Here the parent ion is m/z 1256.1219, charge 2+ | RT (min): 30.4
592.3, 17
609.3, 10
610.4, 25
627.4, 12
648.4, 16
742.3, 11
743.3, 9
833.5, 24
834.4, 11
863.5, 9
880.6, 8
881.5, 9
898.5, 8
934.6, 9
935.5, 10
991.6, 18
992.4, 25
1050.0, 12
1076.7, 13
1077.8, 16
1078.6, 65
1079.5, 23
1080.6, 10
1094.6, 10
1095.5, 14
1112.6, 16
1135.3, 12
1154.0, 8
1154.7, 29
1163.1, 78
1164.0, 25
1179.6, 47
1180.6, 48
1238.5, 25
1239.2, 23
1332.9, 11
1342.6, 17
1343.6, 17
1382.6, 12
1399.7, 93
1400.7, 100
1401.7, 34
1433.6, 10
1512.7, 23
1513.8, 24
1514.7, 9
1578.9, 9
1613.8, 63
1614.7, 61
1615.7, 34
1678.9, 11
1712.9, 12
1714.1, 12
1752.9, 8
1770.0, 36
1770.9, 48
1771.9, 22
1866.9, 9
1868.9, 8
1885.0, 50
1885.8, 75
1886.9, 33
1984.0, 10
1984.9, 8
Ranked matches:
* SVGLGNVN[Deamidated]GVTLGYTSGTGQGNASATK (secure)
Calculated monoisotopic mass: 2510.2249 Da
Matched intensity: 68%
Cleavages seen: 15 of 26
Source protein: Lipoprotein LpqH (lpqH, P9WK61)
Protein positions: 99-125
Neutral mass: 2510.229 Da
Assignments: b7-H2O 609.3 | b7-NH3 610.4 | b7 627.4 | y7 648.4 | b8 742.3 | y9 833.5 | y9 M+1 834.4 | b10-H2O 880.6 | b10-NH3 881.5 | b10 898.5 | y10 934.6 | y11 991.6 | y21 2+ 992.4 | y12 1078.6 | y12 M+1 1079.5 | b12-H2O 1094.6 | b12-NH3 1095.5 | b12 1112.6 | y25-H2O 2+ 1154.0 | y25 2+ 1163.1 | y13 1179.6 | y14 1342.6 | y14 M+1 1343.6 | y15-NH3 1382.6 | y15 1399.7 | y15 M+1 1400.7 | b15 1433.6 | y16 1512.7 | y16 M+1 1513.8 | y17 1613.8 | y17 M+1 1614.7 | b18 1678.9 | y18 1712.9 | y18 M+1 1714.1 | y19-NH3 1752.9 | y19 1770.0 | y19 M+1 1770.9 | y20-H2O 1866.9 | y20 1885.0 | y21 1984.0 | y21 M+1 1984.9

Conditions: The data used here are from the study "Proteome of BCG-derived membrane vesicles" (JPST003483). The sample material stems from Mycobacterium tuberculosis variant bovis BCG. Sample conditions: strain: BCG; material: membrane vesicles; extract: SDS-PAGE in-gel tryptic digest. The protease used was trypsin. Source instrument: LTQ Orbitrap Velos Pro. MS2 resolution: low (0.5 m/z tolerance).